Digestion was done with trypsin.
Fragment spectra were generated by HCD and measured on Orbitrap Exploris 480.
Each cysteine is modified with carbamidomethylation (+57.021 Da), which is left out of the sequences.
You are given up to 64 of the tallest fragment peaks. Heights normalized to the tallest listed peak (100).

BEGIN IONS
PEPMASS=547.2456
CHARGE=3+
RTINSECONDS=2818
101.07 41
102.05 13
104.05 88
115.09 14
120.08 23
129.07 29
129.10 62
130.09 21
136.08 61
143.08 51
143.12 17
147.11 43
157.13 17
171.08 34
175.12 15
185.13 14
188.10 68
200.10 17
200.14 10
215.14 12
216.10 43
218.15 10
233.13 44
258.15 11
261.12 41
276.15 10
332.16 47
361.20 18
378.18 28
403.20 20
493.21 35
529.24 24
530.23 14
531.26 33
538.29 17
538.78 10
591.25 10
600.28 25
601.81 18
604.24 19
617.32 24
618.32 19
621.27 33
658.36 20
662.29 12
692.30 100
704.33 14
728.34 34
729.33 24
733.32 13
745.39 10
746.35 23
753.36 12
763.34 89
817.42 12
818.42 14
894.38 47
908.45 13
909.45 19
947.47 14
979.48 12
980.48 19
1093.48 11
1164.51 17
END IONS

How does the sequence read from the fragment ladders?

A neutral mass of 1638.715 Da follows from the precursor at m/z 547.2456 with charge 3+.

y ions in order from the C-terminus, measured from water plus a proton (19.018):
y1 147.11: +128.09 = K
y2 218.15: +71.04 = A
y3 378.18: +160.03 = C(+57.02)
y4 493.21: +115.03 = D
y5 621.27: +128.06 = Q
y6 692.30: +71.03 = A
y7 763.34: +71.04 = A
y8 894.38: +131.04 = M
y10 1093.48: +199.10 = maybe A + Q; order not shown
y11 1164.51: +71.03 = A
Delta mass, final y ion to intact peptide (MH+): 475.21 = unidentified residues

Result: <475.21>A<199.10>MAAQDCAK, incomplete where a mass is shown.

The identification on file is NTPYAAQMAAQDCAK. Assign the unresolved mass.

Gap 475.21 -> NTPY (475.207)
Gap 199.10 -> AQ (199.096)
Whole peptide: calculated 1638.713 Da, measured 1638.715.

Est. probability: 0.99
Annotation: 101.07 -> immonium Q | 104.05 -> immonium M | 115.09 -> int. AA-CO | 129.10 -> y1-H2O | 130.09 -> y1-NH3 | 136.08 -> immonium Y | 143.08 -> int. AA | 147.11 -> y1 | 188.10 -> a2 | 200.10 -> int. AQ | 200.14 -> y2-H2O | 216.10 -> b2 | 218.15 -> y2 | 233.13 -> int. PY-CO | 261.12 -> int. PY | 332.16 -> int. PYA | 378.18 -> y3 | 403.20 -> int. PYAA | 493.21 -> y4 | 529.24 -> b5-H2O | 530.23 -> b5-NH3 | 531.26 -> int. PYAAQ | 600.28 -> b6-H2O | 604.24 -> y5-NH3 | 621.27 -> y5 | 662.29 -> int. PYAAQM | 692.30 -> y6 | 728.34 -> b7-H2O | 763.34 -> y7 | 894.38 -> y8 | 1093.48 -> y10 | 1164.51 -> y11